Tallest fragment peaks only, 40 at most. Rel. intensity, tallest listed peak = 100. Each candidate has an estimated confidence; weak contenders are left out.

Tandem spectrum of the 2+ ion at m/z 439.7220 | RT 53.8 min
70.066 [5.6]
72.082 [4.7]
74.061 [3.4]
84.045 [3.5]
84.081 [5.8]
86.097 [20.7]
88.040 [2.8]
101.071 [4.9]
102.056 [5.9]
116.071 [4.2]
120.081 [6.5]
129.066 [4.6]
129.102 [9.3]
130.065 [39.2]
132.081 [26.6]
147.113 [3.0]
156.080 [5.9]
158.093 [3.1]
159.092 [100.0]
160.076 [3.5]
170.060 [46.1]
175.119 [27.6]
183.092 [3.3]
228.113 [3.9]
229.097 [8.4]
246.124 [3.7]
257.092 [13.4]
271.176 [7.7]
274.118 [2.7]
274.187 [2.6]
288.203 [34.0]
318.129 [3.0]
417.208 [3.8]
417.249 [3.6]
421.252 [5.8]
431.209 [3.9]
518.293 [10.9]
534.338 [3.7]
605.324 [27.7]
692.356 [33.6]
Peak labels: 175.119: y1 +R, 288.203: y2 +I, 417.249: y3 +E, 518.293: y4 +T, 605.324: y5 +S, 692.356: y6 +S, 274.118: b2 +WS, 158.093: y1-NH3, 271.176: y2-NH3, 246.124: a2, 431.209: prec-NH3++, 318.129: STE internal, 74.061: immonium T, 84.045: immonium E-H2O, 86.097: immonium L/I, 102.056: immonium E, 159.092: immonium W
Candidate: WSSTEIR (very high, 99%)
Chemical formula: C38H59N11O13; Precursor mass error: +0.1 ppm; Cleavages seen: 6 of 6; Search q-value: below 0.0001; Order not fixed by the main ion series: none

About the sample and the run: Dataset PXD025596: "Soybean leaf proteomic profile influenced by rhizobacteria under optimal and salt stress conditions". Organism of origin: Glycine max. Sample details: material: leaf; setting: growth chamber, vermiculite; time: 28 days after planting. Digestion enzyme: trypsin. For these measurements the instrument was Q Exactive HF.